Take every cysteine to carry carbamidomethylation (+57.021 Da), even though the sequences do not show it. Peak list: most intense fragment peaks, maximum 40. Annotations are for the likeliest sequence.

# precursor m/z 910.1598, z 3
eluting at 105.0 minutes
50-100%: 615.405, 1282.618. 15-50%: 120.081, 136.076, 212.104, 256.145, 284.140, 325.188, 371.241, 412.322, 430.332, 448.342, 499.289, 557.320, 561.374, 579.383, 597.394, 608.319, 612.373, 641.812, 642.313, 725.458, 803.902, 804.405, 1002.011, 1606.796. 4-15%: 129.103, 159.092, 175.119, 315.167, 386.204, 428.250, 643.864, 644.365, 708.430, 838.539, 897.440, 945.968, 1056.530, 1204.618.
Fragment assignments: y_1 +R = 175.119; y_3 +PV = 371.241; y_4 +W = 557.320; y_8 = 1056.530; y_10 +PE = 1282.618; y_10^2+ = 641.812; y_13 +PNL = 1606.796; y_13^2+ = 803.902; y_16^2+ +LPW = 1002.011; b_4 = 386.204; b_5 +I = 499.289; b_6 +L = 612.373; b_7 +L = 725.458; b_8 +L = 838.539; b_7-NH3 = 708.430; int PN = 212.104; int PW-CO = 256.145; int PW = 284.140; int LSN = 315.167; int PNL = 325.188; int LSNI = 428.250; int PWPNL = 608.319; immonium W = 159.092; y_10^2+ isotope = 642.313; y_13^2+ isotope = 804.405
Proposed peptide: ALSNILLLPWPNLPENEQQWPVR picked at isotope +1
Estimated confidence: 0.90
Lower-ranked matches: none in contention
Mods: none
Molecular formula: C127H195N33O34
Monoisotopic mass: 2726.4544 Da
Share of listed intensity explained: 64%
Bond coverage: 11 of 22
Organism: Homo sapiens
Measured neutral mass: 2727.458 Da (M+1 peak)
Residues the ladder does not order: A1-N4, P9-W10, P11-L13, P14-E15, N16-Q19, P21-V22

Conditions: The sample originates from Homo sapiens. Sample details: material: kidney tissue; method: LC-MS/MS, Q Exactive HF. The proteins were cleaved with trypsin. Which fragmentation method? HCD.